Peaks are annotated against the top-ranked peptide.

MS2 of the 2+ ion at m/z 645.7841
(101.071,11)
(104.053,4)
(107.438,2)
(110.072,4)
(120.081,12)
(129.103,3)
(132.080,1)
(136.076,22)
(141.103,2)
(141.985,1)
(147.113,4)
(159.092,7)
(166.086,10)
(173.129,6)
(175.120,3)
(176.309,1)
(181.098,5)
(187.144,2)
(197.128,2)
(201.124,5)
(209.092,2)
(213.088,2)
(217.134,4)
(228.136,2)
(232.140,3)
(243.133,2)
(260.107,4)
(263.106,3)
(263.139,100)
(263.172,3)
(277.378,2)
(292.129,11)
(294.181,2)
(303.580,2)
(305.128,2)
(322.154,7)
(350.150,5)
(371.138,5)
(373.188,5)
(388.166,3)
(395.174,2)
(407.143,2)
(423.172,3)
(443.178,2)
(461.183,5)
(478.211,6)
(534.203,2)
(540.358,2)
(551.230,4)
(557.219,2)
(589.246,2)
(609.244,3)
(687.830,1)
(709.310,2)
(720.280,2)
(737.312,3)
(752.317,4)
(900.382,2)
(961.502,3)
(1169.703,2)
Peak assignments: 263.139 -> y2, 136.076 -> imm. Y, 120.081 -> imm. F, 292.129 -> internal YQ, 101.071 -> imm. Q, 166.086 -> y1, 322.154 -> a2, 159.092 -> imm. W, 478.211 -> b3, 350.150 -> b2, 373.188 -> y3-H2O, 461.183 -> b3-NH3, 104.053 -> imm. M, 260.107 -> internal QM, 737.312 -> b6, 423.172 -> internal YQM, 609.244 -> b4, 388.166 -> internal QMGA, 900.382 -> b7, 720.280 -> b6-NH3, 709.310 -> a6
Likeliest peptide: WYQMGAYQPF (prob. 0.99)
PTMs: none | Chemical formula: C63H79N13O15S | Theoretical neutral mass: 1289.5539 Da | Error: -0.2 ppm | Bonds covered: 7 of 9 | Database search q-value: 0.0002 | Source protein: Neutral alpha-glucosidase AB (GANAB, F1N6Y1) | Residues: 685-694 | Species: Bos taurus | Neutral mass: 1289.554 Da | Cleavage: one end was not made by the enzyme

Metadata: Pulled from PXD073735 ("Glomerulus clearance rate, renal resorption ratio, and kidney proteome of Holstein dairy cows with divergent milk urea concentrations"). Taxon: Bos taurus. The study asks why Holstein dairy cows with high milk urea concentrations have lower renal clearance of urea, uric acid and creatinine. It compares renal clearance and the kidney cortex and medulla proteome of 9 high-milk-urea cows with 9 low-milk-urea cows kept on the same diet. Sample details: strain: German Holstein; material: kidney cortex and medulla; medium: total mixed ration, 15% crude protein. Proteins were subjected to digestion with trypsin. The experiment used Q Exactive HF as its mass spectrometer.